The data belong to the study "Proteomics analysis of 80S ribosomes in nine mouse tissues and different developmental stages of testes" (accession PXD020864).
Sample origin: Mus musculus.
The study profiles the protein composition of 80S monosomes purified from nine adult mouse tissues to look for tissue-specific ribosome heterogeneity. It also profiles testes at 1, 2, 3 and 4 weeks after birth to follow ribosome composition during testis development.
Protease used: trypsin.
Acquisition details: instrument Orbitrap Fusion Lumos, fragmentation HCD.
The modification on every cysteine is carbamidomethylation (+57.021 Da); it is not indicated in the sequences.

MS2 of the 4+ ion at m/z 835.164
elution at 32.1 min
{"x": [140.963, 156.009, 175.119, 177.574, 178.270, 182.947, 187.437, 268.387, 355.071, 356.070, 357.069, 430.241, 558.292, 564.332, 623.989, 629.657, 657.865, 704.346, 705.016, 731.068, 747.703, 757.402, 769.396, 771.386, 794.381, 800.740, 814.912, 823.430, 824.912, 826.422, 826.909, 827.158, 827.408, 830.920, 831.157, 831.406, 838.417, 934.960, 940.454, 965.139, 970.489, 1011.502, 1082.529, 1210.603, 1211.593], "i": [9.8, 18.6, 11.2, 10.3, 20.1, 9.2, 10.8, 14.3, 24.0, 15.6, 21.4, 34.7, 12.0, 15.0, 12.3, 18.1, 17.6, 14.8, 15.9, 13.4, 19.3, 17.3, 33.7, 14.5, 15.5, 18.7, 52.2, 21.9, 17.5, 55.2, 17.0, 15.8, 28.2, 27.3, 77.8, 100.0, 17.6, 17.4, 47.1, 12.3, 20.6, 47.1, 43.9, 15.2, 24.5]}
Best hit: none found
Neutral mass: 3336.627 Da